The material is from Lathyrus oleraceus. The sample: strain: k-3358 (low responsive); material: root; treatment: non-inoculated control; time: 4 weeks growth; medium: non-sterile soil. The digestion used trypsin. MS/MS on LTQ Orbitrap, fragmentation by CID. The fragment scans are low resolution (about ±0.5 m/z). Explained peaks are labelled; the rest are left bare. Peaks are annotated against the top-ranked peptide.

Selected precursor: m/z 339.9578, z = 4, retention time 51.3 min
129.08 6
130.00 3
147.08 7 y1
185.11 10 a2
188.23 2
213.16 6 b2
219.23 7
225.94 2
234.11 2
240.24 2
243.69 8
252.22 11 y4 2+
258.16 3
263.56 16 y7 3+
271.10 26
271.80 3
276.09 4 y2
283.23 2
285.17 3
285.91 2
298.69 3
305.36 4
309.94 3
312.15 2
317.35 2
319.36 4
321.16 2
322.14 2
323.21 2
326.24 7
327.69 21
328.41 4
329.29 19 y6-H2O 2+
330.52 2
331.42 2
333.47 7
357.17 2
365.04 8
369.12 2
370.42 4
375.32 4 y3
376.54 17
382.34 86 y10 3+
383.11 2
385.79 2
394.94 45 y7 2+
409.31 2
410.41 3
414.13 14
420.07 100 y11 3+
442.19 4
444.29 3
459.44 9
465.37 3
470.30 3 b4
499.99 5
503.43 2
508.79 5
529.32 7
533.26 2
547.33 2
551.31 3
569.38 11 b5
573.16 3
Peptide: VIKEVLGDKVEK (confidence 99%)
Modified residues: none; Formula: C61H109N15O19; Share of listed intensity explained: 57%; Backbone bonds with an ion: 8 of 11; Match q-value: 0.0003